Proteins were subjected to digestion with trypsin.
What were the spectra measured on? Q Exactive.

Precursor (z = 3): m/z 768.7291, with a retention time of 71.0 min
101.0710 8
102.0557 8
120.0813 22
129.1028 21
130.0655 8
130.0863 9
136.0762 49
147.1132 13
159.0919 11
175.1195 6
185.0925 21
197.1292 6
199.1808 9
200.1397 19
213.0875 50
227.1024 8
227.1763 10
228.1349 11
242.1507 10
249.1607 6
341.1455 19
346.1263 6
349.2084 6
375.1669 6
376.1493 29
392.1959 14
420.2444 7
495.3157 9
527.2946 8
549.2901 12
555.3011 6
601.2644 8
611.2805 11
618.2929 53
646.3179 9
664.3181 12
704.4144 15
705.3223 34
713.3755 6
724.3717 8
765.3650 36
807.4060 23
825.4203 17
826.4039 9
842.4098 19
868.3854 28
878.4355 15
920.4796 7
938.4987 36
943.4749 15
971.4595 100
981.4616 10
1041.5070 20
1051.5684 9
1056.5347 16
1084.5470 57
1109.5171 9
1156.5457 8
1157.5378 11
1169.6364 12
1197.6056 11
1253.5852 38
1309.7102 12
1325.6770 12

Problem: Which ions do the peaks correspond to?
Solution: 102.06 imm(E) | 120.08 imm(F) | 129.10 y1-H2O | 130.09 y1-NH3 | 136.08 imm(Y) | 147.11 y1 | 346.13 int TDE | 349.21 y3 | 376.15 int PDY | 420.24 y4 | 549.29 y5 | 611.28 b5 | 618.29 y11-H2O^2 | 664.32 y6 | 724.37 b6 | 765.37 y7 | 807.41 b7-H2O | 825.42 b7 | 878.44 y8 | 920.48 b8-H2O | 938.50 b8 | 1041.51 y9 | 1051.57 b9 | 1156.55 y10 | 1253.59 y11

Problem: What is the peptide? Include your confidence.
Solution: KFGYDLTLIPDYLTDEATTK, 99%
Another precursor seems to contribute: LRQEWEEIIQLYSPENMK/3 at m/z 769.39, with 392.20 y3 | 527.29 b4 | 705.32 y6 | 713.38 b5 | 868.39 y7 | 971.46 b7 | 1084.55 b8 | 1325.68 b10